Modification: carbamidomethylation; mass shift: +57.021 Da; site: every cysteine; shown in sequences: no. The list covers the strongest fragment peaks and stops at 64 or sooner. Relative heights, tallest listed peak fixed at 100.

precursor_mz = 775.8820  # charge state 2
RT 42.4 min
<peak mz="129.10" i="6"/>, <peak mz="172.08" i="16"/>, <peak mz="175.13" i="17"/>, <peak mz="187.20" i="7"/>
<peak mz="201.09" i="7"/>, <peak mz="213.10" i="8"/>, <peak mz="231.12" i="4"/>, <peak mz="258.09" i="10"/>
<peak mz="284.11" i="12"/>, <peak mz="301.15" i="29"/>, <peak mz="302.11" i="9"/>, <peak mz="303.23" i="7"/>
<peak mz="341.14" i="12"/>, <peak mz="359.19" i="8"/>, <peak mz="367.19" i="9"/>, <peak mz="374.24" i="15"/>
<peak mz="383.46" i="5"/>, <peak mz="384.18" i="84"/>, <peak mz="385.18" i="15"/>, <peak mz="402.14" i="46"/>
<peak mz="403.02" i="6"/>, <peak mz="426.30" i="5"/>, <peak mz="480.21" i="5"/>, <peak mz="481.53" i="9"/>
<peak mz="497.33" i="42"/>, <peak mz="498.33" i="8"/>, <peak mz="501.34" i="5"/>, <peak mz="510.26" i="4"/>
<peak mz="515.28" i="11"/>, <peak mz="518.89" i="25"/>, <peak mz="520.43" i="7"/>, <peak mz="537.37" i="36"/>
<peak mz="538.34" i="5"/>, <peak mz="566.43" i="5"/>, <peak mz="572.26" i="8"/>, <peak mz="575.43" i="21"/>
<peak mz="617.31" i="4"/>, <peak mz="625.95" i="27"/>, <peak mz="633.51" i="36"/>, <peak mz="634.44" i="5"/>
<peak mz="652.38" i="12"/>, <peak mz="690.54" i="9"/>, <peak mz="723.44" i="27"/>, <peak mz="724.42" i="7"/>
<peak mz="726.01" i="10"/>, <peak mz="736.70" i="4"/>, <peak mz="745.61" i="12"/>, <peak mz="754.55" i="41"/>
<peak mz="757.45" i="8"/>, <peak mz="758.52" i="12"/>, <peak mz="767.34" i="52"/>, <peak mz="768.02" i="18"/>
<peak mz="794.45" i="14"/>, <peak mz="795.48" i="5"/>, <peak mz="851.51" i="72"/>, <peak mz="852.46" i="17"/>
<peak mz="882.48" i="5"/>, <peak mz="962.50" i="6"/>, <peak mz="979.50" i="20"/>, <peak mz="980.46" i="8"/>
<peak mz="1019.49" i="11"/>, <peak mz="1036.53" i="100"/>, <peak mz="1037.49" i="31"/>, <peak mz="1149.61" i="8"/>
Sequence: [+43.0058]-GAETLGQGAADYAKR 90%
Formula: C64H103N21O24 | Mass error: +0.6 ppm | Share of listed intensity explained: 78% | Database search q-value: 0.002 | Residues the ladder does not order: none
Fragment assignments:
m/z 172.08: b2
m/z 175.13: y1
m/z 284.11: b3-NH3
m/z 301.15: b3
m/z 303.23: y2
m/z 374.24: y3
m/z 384.18: b4-H2O
m/z 385.18: b4-H2O iso1
m/z 402.14: b4
m/z 403.02: b4 iso1
m/z 426.30: y8^2
m/z 497.33: b5-H2O
m/z 498.33: b5-H2O iso1
m/z 515.28: b5
m/z 518.89: y10^2
m/z 520.43: y4-NH3
m/z 537.37: y4
m/z 538.34: y4 iso1
m/z 566.43: y11-H2O^2
m/z 572.26: b6
m/z 575.43: y11^2
m/z 625.95: y12^2
m/z 652.38: y5
m/z 690.54: y13^2
m/z 723.44: y6
m/z 724.42: y6 iso1
m/z 726.01: y14^2
m/z 757.45: b8
m/z 767.34: precursor-H2O^2
m/z 794.45: y7
m/z 795.48: y7 iso1
m/z 851.51: y8
m/z 852.46: y8 iso1
m/z 882.48: b10-NH3
m/z 962.50: y9-NH3
m/z 979.50: y9
m/z 980.46: y9 iso1
m/z 1019.49: y10-NH3
m/z 1036.53: y10
m/z 1037.49: y10 iso1
m/z 1149.61: y11

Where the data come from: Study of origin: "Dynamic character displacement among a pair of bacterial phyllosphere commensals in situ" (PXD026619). Species in the dataset: Rhizobium sp. Leaf68 and Sphingomonas sp. Leaf257. Digestion enzyme: trypsin. Run on Orbitrap Fusion, fragmented with HCD. Fragment tolerance: 0.5 m/z.